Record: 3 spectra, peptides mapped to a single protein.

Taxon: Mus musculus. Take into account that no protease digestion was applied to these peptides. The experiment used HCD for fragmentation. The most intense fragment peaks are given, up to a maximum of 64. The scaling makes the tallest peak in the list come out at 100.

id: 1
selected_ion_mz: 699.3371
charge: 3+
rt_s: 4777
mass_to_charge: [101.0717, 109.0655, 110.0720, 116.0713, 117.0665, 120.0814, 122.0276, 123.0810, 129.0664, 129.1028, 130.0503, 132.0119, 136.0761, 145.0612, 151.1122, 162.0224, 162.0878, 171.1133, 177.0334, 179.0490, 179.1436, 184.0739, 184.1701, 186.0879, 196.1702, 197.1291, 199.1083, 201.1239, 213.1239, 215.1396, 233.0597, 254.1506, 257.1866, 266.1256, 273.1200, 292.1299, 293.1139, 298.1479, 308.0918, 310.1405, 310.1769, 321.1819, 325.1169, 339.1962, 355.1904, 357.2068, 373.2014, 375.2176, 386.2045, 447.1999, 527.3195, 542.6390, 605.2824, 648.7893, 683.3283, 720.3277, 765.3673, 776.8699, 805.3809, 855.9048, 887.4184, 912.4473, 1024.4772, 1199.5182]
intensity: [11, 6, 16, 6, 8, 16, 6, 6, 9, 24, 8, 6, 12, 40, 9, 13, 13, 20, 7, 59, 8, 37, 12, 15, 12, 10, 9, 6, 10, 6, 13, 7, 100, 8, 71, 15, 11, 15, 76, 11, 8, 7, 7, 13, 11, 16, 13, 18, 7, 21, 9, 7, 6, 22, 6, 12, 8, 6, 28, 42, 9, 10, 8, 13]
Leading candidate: SGQITGLTEGQHGFHVHQY
Confidence: 0.99
Peak annotations:
ion	m/z
immonium Q	101.0717
immonium H	110.0720
a2	117.0665
immonium F	120.0814
immonium Y	136.0761
b2	145.0612
b3	273.1200
y2-18	292.1299
y2-17	293.1139
y2	310.1405
b4	386.2045
y3	447.1999
y10^2	605.2824
y5	683.3283
y12^2	720.3277
y13^2	776.8699
y14^2	805.3809
y15^2	855.9048
y7	887.4184
y16^2	912.4473
y8	1024.4772

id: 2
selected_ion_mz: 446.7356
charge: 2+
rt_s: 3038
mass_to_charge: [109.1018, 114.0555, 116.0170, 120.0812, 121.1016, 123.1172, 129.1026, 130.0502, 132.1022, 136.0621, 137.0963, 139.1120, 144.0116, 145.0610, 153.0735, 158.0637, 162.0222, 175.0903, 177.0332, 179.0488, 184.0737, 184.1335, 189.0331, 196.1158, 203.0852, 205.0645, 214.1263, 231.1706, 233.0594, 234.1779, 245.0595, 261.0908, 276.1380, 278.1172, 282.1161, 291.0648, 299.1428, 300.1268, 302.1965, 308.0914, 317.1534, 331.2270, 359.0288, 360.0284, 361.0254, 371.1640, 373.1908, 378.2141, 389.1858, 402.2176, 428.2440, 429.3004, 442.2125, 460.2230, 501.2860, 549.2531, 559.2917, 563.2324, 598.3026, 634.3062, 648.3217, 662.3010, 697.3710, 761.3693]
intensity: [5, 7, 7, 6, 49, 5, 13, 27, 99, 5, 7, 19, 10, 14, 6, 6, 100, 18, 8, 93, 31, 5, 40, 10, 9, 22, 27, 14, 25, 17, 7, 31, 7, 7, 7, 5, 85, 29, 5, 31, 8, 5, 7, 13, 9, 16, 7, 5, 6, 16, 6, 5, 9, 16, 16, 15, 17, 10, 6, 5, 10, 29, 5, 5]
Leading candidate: (ac)-AM(ox)KAVCVL
Confidence: 0.99
Peak annotations:
ion	m/z
b1	114.0555
y1	132.1022
y2	231.1706
b2	261.0908
int AVCV	373.1908
b3	389.1858
int KAVC	402.2176
b4-18	442.2125
b4	460.2230
b5	559.2917
b6-64	598.3026
a6	634.3062
b6	662.3010
b7-64	697.3710
b7	761.3693

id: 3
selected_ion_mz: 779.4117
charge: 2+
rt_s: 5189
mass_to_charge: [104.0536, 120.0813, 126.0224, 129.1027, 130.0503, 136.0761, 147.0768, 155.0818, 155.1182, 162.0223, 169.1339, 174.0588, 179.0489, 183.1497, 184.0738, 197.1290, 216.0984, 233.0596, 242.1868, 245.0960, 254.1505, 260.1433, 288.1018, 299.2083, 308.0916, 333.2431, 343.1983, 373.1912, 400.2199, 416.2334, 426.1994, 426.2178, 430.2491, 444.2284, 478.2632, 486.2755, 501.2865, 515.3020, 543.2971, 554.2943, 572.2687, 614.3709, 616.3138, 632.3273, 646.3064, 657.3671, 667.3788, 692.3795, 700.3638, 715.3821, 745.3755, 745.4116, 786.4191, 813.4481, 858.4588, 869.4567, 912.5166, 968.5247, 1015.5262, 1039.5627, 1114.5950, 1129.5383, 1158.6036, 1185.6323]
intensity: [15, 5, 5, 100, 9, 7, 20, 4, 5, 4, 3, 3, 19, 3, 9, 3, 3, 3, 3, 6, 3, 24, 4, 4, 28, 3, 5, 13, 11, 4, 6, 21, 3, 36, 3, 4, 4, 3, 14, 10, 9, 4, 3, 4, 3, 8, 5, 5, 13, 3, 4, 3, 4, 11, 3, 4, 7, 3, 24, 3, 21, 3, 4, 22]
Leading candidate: (ac)-AMKAVCVLKGDGPVQ
Confidence: 0.99
Peak annotations:
ion	m/z
immonium M	104.0536
y1-17	130.0503
y1	147.0768
int GP	155.0818
int PV-28	169.1339
int PV	197.1290
int LK	242.1868
b2	245.0960
int GPV	254.1505
int MK	260.1433
int KAV	299.2083
y3	343.1983
b3	373.1912
y4	400.2199
a4	416.2334
b4-18	426.2178
int MKAV	430.2491
b4	444.2284
a5	515.3020
b5	543.2971
y6	572.2687
b6	646.3064
y13^2	657.3671
y7	700.3638
b7	745.3755
y8	813.4481
b8	858.4588
y9	912.5166
y10	1015.5262
y11	1114.5950
b11	1158.6036
y12	1185.6323

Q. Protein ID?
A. Superoxide dismutase [Cu-Zn] (Sod1, P08228).

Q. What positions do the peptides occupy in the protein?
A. AMKAVCVL (2-9), AMKAVCVLKGDGPVQ (2-16), SGQITGLTEGQHGFHVHQY (33-51).

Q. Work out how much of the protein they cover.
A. The peptides include 34 of the 154 residues of the protein (22%).